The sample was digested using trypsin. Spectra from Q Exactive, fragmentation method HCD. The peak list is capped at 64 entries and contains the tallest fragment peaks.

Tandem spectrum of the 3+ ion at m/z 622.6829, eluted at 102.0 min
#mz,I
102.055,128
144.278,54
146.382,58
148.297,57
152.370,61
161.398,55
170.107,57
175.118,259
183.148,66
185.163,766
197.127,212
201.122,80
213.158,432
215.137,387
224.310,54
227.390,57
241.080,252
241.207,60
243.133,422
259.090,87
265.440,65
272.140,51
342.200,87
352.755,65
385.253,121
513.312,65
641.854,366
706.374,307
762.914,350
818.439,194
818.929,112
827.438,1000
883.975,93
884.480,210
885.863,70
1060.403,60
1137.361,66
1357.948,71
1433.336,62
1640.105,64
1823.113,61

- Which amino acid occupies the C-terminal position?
  Arginine, symbol R.

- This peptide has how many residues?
  Length: 15 residues.

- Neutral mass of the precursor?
  M = (m/z − 1.00728) × 3 = 1865.027 Da.

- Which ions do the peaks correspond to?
  y1 +R 175.118 | y3 +PL 385.253 | y10++ 641.854 | y11++ +E 706.374 | y12++ +L 762.914 | y13++ +E 827.438 | y14++ +L 883.975 | b2 +VL 213.158 | b3 +E 342.200 | y13-H2O++ 818.439 | y13-NH3++ 818.929 | a2 185.163 | int LE-CO 215.137 | int EE-H2O 241.080 | int LE 243.133 | int EE 259.090 | immonium E 102.055

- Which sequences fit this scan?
  VLELEEELEQLRPLR 99%

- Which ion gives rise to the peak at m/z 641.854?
  m/z 641.854 is identified as y10++, representing the last 10 residues (EELEQLRPLR), charge 2+.

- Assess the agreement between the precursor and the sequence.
  +0.6 ppm, based on a calculated m/z of 622.6826.

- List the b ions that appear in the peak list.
  b2 and b3.